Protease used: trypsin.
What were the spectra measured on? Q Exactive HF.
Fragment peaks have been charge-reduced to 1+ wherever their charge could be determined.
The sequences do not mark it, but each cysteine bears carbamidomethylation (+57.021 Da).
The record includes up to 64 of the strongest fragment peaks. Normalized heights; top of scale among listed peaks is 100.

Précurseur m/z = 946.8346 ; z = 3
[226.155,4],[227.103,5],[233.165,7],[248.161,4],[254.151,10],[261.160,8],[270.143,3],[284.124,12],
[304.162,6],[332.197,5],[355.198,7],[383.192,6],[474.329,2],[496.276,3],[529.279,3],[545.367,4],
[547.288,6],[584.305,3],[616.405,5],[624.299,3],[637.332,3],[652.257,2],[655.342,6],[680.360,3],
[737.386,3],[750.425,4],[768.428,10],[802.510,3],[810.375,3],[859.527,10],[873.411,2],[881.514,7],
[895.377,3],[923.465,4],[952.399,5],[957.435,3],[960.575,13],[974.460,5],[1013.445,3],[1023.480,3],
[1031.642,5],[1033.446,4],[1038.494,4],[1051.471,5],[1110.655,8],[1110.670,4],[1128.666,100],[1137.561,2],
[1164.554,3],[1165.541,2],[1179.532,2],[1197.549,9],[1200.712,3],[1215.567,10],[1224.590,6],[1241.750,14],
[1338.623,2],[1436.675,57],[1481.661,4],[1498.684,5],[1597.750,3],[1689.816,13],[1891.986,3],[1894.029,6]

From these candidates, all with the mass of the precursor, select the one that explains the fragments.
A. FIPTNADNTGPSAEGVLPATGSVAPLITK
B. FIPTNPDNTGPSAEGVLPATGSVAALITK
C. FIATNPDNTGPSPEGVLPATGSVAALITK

C, FIATNPDNTGPSPEGVLPATGSVAALITK.

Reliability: high, 99%
Fragment matches: 248.161 (y2), 474.329 (y4), 545.367 (y5), 616.405 (y6), 802.510 (y8), 859.527 (y9), 960.575 (y10), 1128.666 (y12), 1241.750 (y13), 261.160 (b2), 332.197 (b3), 547.288 (b5), 873.411 (b8), 974.460 (b9), 1215.567 (b12), 1498.684 (b15), 1597.750 (b16), 1110.655 (y12-H2O), 529.279 (b5-H2O), 957.435 (b9-NH3), 1197.549 (b12-H2O), 1481.661 (b15-NH3), 233.165 (a2), 227.103 (int. PE), 284.124 (int. PEG), 383.192 (int. PEGV), 496.276 (int. PEGVL)